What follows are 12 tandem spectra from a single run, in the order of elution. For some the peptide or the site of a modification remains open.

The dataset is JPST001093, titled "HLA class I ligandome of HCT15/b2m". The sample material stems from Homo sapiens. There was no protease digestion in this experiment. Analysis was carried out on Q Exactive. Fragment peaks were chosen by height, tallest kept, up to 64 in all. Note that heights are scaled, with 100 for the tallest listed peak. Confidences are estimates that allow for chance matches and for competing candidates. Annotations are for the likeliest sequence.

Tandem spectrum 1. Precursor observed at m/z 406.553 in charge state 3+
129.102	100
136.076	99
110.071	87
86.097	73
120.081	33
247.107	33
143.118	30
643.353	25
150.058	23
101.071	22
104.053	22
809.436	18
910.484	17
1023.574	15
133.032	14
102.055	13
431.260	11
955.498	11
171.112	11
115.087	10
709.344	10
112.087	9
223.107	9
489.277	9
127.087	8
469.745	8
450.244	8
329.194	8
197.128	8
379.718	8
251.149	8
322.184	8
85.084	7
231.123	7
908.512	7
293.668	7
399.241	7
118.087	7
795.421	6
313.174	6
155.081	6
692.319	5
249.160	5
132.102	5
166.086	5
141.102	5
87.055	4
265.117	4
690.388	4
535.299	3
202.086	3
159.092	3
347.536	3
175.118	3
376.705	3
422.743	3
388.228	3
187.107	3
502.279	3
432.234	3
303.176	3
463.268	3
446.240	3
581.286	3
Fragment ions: nothing assigned
Candidate sequences: no reliable match
Neutral mass: 1216.637 Da

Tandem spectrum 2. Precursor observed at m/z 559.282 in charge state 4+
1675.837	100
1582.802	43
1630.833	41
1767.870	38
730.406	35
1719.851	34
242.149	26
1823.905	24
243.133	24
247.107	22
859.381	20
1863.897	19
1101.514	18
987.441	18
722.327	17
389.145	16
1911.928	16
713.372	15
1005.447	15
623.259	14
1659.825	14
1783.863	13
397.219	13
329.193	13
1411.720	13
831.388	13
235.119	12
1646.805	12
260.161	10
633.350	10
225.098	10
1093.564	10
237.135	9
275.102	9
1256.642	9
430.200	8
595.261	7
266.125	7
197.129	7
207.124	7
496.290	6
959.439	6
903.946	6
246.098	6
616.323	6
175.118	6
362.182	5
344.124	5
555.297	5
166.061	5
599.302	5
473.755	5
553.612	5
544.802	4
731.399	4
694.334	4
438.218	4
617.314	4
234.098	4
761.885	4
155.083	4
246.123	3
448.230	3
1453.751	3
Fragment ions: nothing assigned
Candidate sequences: no confident match
Neutral mass: 2233.099 Da

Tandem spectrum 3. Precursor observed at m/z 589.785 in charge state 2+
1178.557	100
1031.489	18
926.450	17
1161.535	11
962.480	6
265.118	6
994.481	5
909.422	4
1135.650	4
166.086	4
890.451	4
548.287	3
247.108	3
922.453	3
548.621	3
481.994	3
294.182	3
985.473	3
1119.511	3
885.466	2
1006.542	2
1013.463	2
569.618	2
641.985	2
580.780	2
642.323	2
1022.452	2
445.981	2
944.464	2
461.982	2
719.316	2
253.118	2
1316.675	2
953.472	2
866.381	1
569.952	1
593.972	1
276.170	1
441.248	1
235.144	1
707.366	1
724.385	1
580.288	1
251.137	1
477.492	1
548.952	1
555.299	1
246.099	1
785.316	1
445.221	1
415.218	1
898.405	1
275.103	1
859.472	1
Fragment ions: 166.086 y1, 253.118 y2, 1022.452 y8, 724.385 b5, 926.450 b7, 1013.463 b8, 707.366 b5-NH3, 909.422 b7-NH3, 580.780 precursor-H2O++, 1178.557 precursor
Candidate sequences: {"RFTYRSDSF": "70%"}
Neutral mass: 1177.555 Da

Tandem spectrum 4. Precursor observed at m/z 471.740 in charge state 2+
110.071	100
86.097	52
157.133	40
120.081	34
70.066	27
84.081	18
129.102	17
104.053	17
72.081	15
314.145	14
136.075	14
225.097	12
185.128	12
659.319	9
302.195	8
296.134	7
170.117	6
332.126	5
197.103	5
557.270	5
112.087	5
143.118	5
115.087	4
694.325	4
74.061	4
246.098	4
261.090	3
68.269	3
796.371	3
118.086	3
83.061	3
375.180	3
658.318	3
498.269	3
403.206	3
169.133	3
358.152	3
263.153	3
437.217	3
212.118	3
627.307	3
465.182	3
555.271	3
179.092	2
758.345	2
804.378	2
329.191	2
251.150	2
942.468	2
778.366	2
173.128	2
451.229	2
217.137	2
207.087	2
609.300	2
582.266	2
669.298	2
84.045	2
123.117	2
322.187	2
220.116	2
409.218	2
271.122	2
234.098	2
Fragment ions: 314.145 y3, 498.269 y5, 627.307 y6, 758.345 y7, 185.128 b2, 296.134 y3-H2O, 409.218 y4-H2O, 609.300 y6-H2O, 157.133 a2, 942.468 precursor, 197.103 HS-CO internal, 207.087 HS-H2O internal, 225.097 HS internal, 251.150 IH internal, 261.090 ME internal, 322.187 AIH internal, 332.126 MEA internal, 451.229 EAIH internal, 84.045 Imm-E-H2O, 86.097 Imm-L/I, 104.053 Imm-M, 110.071 Imm-H
Candidate sequences: {"ALMEAIHSA": "75%"}
Neutral mass: 941.465 Da

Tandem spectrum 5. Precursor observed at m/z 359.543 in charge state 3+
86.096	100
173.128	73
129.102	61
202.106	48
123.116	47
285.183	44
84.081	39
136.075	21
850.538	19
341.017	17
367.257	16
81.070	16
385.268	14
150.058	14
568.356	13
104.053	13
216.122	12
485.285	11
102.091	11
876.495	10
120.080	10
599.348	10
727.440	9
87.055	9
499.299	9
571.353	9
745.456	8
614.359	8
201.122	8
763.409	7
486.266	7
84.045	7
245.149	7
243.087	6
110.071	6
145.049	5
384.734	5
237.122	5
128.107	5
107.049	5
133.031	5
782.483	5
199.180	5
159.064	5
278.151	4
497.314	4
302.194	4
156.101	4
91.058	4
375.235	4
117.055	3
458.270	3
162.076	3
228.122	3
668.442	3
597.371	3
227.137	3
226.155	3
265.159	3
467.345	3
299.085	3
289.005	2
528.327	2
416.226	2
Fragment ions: nothing assigned
Candidate sequences: unassigned
Neutral mass: 1075.607 Da

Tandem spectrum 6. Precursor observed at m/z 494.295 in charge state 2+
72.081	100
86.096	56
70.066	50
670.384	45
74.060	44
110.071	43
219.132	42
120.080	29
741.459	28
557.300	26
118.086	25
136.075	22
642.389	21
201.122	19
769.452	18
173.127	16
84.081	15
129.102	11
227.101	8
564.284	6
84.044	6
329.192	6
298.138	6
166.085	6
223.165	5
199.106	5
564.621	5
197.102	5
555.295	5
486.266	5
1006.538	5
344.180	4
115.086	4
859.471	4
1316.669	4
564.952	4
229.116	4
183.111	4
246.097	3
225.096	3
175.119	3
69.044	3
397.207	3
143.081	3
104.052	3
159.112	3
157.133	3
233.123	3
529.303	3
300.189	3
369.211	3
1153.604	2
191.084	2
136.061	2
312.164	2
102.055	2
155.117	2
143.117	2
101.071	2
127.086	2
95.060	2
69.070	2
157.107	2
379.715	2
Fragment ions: 118.086 y1, 219.132 y2, 486.266 b4, 557.300 b5, 670.384 b6, 769.452 b7, 201.122 y2-H2O, 300.189 y3-H2O, 529.303 a5, 642.389 a6, 741.459 a7, 72.081 Imm-V, 74.060 Imm-T, 84.044 Imm-E-H2O, 86.096 Imm-L/I, 102.055 Imm-E
Candidate sequences: {"RLSEAIVTV": "90%"}
From protein: Transmembrane protein 69 (TMEM69, Q5SWH9); Protein positions: 181-189; Neutral mass: 986.575 Da

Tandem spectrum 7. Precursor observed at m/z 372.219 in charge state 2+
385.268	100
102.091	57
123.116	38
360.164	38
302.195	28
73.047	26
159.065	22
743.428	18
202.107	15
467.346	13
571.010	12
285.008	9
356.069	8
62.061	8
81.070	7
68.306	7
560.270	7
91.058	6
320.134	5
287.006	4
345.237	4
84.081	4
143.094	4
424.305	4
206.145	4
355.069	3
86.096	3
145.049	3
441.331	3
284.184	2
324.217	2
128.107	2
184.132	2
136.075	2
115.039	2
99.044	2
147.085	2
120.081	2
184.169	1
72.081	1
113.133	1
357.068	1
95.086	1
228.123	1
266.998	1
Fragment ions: nothing assigned
Candidate sequences: unidentified
Neutral mass: 742.423 Da

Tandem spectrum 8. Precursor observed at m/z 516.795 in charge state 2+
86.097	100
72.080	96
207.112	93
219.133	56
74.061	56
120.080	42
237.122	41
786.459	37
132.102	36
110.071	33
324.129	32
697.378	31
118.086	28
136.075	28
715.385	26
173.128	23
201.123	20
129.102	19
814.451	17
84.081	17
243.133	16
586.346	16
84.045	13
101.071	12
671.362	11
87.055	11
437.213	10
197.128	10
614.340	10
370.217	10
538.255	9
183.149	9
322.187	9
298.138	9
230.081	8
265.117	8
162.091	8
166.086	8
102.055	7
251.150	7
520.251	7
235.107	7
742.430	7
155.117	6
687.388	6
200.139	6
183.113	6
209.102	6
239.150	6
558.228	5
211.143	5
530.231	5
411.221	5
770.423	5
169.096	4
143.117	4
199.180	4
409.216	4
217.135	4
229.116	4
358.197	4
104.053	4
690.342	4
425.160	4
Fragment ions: 118.086 y1, 219.133 y2, 370.217 b3, 614.340 b5, 715.385 b6, 358.197 b6++, 814.451 b7, 201.123 y2-H2O, 239.150 b2-NH3, 697.378 b6-H2O, 586.346 a5, 687.388 a6, 786.459 a7, 72.080 Imm-V, 74.061 Imm-T, 87.055 Imm-N, 120.080 Imm-F
Candidate sequences: {"VRNPFTVTV": "90%"}
From protein: Zinc finger BED domain-containing protein 5 (ZBED5, Q49AG3); Protein positions: 574-582; Neutral mass: 1031.575 Da

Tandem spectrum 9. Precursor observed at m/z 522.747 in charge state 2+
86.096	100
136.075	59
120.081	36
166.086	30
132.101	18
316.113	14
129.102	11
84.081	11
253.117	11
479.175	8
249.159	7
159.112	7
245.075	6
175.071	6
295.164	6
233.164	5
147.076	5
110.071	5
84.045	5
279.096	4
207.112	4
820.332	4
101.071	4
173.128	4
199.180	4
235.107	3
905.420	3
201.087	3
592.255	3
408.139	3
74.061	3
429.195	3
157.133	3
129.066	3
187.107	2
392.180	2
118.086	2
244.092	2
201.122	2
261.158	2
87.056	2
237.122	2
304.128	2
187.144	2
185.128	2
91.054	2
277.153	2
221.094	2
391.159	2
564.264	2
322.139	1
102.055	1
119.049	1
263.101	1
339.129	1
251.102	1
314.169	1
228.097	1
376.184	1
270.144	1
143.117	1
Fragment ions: 166.086 y1, 253.117 y2, 277.153 b2, 392.180 b3, 592.255 b5, 235.107 y2-H2O, 322.139 y3-H2O, 249.159 a2, 564.264 a5, 147.076 SS-CO internal, 157.133 AI-CO internal, 173.128 IS-CO internal, 175.071 SS internal, 185.128 AI internal, 201.087 EA internal, 201.122 IS internal, 245.075 DE internal, 251.102 YD-CO internal, 279.096 YD internal, 314.169 EAI internal, 316.113 DEA internal, 408.139 YDE internal, 429.195 DEAI internal, 479.175 YDEA internal, 84.045 Imm-E-H2O, 86.096 Imm-L/I, 102.055 Imm-E, 120.081 Imm-F, 136.075 Imm-Y
Candidate sequences: {"IYDEAISSF": "75%"}
Neutral mass: 1043.479 Da

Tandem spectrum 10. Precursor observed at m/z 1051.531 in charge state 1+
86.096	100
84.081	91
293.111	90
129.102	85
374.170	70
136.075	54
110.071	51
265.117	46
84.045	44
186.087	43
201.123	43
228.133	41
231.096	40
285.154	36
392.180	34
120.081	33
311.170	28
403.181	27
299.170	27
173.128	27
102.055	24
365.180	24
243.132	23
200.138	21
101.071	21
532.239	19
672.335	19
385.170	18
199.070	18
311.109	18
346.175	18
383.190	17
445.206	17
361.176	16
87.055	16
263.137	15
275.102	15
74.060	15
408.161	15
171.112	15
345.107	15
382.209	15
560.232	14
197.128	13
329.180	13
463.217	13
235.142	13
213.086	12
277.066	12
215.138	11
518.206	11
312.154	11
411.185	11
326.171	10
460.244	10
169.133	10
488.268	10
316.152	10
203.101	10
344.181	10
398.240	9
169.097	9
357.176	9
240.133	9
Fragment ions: 293.111 b2, 392.180 b3, 463.217 b4, 243.132 y2-H2O, 344.181 y3-H2O, 445.206 b4-H2O, 560.232 b5-NH3, 672.335 b6-H2O, 102.055 a1, 265.117 a2, 285.154 VAN internal, 299.170 ANL internal, 311.170 NLT-H2O internal, 329.180 NLT internal, 398.240 VANL internal, 74.060 Imm-T, 84.045 Imm-E-H2O, 86.096 Imm-L/I, 87.055 Imm-N, 136.075 Imm-Y
Candidate sequences: {"EYVANLTEL": "90%"}
From protein: SWI/SNF-related matrix-associated actin-dependent regulator of chromatin subfamily A member 4 (SMARCA4, P51532); Protein positions: 559-567; Neutral mass: 1050.524 Da

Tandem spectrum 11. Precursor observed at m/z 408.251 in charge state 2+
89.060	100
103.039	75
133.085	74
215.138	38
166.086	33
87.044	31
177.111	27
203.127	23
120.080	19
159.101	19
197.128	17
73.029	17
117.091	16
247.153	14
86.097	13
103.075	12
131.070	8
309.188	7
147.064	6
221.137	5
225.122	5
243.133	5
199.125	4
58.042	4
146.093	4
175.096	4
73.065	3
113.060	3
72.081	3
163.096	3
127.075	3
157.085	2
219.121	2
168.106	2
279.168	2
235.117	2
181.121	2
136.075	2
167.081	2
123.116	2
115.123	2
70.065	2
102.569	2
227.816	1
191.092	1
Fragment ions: nothing assigned
Candidate sequences: unidentified
Neutral mass: 814.487 Da

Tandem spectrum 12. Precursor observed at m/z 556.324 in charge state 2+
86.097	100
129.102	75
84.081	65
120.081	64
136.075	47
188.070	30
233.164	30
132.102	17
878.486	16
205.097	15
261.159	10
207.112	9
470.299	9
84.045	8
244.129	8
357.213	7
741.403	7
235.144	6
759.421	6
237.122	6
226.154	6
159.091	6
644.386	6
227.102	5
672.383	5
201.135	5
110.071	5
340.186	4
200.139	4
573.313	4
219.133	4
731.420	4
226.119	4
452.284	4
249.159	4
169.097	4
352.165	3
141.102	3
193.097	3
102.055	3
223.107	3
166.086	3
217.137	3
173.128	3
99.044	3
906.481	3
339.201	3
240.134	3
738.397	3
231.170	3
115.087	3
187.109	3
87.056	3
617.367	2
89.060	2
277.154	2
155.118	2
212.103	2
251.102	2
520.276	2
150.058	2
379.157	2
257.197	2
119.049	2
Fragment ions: 132.102 y1, 219.133 y2, 738.397 y6, 261.159 b2, 617.367 b5, 357.213 b6-NH3++, 233.164 a2, 223.107 YS-CO internal, 244.129 DK internal, 249.159 IY-CO internal, 251.102 YS internal, 277.154 IY internal, 470.299 IDKI internal, 520.276 DKIY internal, 84.081 Imm-K-NH3, 86.097 Imm-L/I, 120.081 Imm-F, 136.075 Imm-Y
Candidate sequences: {"IFIDKIYSI": "25%", "VGSLYLAYIL": "20%"}
Neutral mass: 1110.633 Da